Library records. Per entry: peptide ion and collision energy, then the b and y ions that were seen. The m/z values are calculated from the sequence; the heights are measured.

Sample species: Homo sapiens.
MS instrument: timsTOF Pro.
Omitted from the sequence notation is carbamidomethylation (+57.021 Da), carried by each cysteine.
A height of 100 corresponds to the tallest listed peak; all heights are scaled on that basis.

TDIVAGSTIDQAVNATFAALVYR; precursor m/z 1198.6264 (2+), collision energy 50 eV
m/z = 437.251, I = 70, ion = y3
m/z = 500.271, I = 100, ion = b5
m/z = 550.335, I = 85, ion = y4
m/z = 621.372, I = 56, ion = y5
m/z = 644.325, I = 73, ion = b7
m/z = 839.477, I = 71, ion = y7
m/z = 858.457, I = 39, ion = b9
m/z = 940.525, I = 54, ion = y8
m/z = 1125.605, I = 82, ion = y10
m/z = 1224.674, I = 25, ion = y11
m/z = 1295.711, I = 45, ion = y12
m/z = 1456.728, I = 18, ion = b15
m/z = 1538.796, I = 37, ion = y14

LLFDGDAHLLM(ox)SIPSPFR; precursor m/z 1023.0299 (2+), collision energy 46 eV
m/z = 489.271, I = 74, ion = b4
m/z = 603.325, I = 75, ion = y5
m/z = 716.409, I = 100, ion = y6
m/z = 982.499, I = 30, ion = b9
m/z = 1095.583, I = 37, ion = b10
m/z = 1176.645, I = 61, ion = y10

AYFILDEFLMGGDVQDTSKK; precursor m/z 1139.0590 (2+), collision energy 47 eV
m/z = 382.176, I = 68, ion = b3
m/z = 463.287, I = 78, ion = y4
m/z = 495.260, I = 43, ion = b4
m/z = 578.314, I = 72, ion = y5
m/z = 805.441, I = 100, ion = y7
m/z = 852.414, I = 60, ion = b7
m/z = 999.482, I = 25, ion = b8
m/z = 1034.511, I = 82, ion = y10
m/z = 1165.552, I = 32, ion = y11
m/z = 1425.704, I = 38, ion = y13
m/z = 1669.774, I = 53, ion = y15

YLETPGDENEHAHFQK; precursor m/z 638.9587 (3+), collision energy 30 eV
m/z = 559.299, I = 85, ion = y4
m/z = 570.265, I = 100, ion = y9++
m/z = 704.816, I = 70, ion = y12++
m/z = 755.339, I = 62, ion = y13++
m/z = 767.395, I = 28, ion = y6
m/z = 819.861, I = 80, ion = y14++
m/z = 876.403, I = 83, ion = y15++
m/z = 896.437, I = 46, ion = y7
m/z = 1010.480, I = 50, ion = y8

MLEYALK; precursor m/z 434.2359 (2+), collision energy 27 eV
m/z = 331.234, I = 69, ion = y3
m/z = 374.174, I = 79, ion = b3
m/z = 494.297, I = 100, ion = y4
m/z = 623.340, I = 89, ion = y5
m/z = 736.424, I = 18, ion = y6

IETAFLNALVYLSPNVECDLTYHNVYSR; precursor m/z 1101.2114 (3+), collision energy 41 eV
m/z = 415.219, I = 99, ion = b4
m/z = 675.371, I = 41, ion = b6
m/z = 789.414, I = 62, ion = b7
m/z = 860.451, I = 75, ion = b8
m/z = 933.926, I = 61, ion = y15++
m/z = 938.448, I = 53, ion = y7
m/z = 973.535, I = 49, ion = b9
m/z = 977.442, I = 92, ion = y16++
m/z = 1033.984, I = 100, ion = y17++
m/z = 1072.604, I = 17, ion = b10
m/z = 1115.515, I = 70, ion = y18++
m/z = 1221.592, I = 91, ion = y20++
m/z = 1257.110, I = 62, ion = y21++
m/z = 1267.607, I = 71, ion = y10

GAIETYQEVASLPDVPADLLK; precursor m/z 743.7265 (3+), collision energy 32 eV
m/z = 472.240, I = 41, ion = b5
m/z = 484.277, I = 100, ion = y9++
m/z = 559.345, I = 47, ion = y5
m/z = 755.466, I = 62, ion = y7
m/z = 763.362, I = 41, ion = b7
m/z = 870.493, I = 38, ion = y8
m/z = 892.405, I = 46, ion = b8
m/z = 967.546, I = 73, ion = y9
m/z = 991.473, I = 25, ion = b9
m/z = 1062.510, I = 42, ion = b10
m/z = 1149.542, I = 49, ion = b11
m/z = 1238.699, I = 53, ion = y12

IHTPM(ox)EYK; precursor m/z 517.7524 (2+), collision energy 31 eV
m/z = 251.150, I = 91, ion = b2
m/z = 310.176, I = 85, ion = y2
m/z = 439.219, I = 35, ion = y3
m/z = 586.254, I = 71, ion = y4
m/z = 596.286, I = 69, ion = b5
m/z = 683.307, I = 100, ion = y5
m/z = 725.329, I = 49, ion = b6
m/z = 784.355, I = 65, ion = y6
m/z = 888.392, I = 69, ion = b7
m/z = 921.413, I = 100, ion = y7

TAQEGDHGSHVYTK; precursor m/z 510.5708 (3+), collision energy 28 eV
m/z = 248.160, I = 29, ion = y2
m/z = 411.224, I = 39, ion = y3
m/z = 464.735, I = 12, ion = y8++
m/z = 510.292, I = 24, ion = y4
m/z = 510.710, I = 16, ion = b10++
m/z = 550.760, I = 28, ion = y10++
m/z = 602.242, I = 44, ion = b6
m/z = 615.281, I = 45, ion = y11++
m/z = 679.310, I = 100, ion = y12++
m/z = 692.300, I = 24, ion = b13++
m/z = 714.829, I = 39, ion = y13++
m/z = 791.405, I = 38, ion = y7
m/z = 883.354, I = 56, ion = b9
m/z = 928.464, I = 26, ion = y8

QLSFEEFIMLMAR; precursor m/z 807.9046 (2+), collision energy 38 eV
m/z = 490.281, I = 53, ion = y4
m/z = 605.293, I = 67, ion = b5
m/z = 621.321, I = 56, ion = y5
m/z = 734.336, I = 30, ion = b6
m/z = 734.405, I = 32, ion = y6
m/z = 881.404, I = 61, ion = b7
m/z = 881.474, I = 100, ion = y7
m/z = 1010.516, I = 59, ion = y8
m/z = 1139.559, I = 41, ion = y9
m/z = 1373.659, I = 57, ion = y11

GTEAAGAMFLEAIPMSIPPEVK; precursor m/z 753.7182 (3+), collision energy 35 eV
m/z = 359.156, I = 58, ion = b4
m/z = 430.193, I = 29, ion = b5
m/z = 472.277, I = 58, ion = y4
m/z = 499.273, I = 100, ion = y9++
m/z = 558.252, I = 40, ion = b7
m/z = 569.329, I = 69, ion = y5
m/z = 682.413, I = 28, ion = y6
m/z = 689.292, I = 40, ion = b8
m/z = 769.445, I = 58, ion = y7
m/z = 836.361, I = 46, ion = b9
m/z = 900.486, I = 36, ion = y8
m/z = 915.481, I = 32, ion = y17++
m/z = 949.445, I = 42, ion = b10
m/z = 997.539, I = 89, ion = y9
m/z = 1078.487, I = 24, ion = b11
m/z = 1110.623, I = 33, ion = y10
m/z = 1149.525, I = 35, ion = b12
m/z = 1181.660, I = 25, ion = y11
m/z = 1262.609, I = 22, ion = b13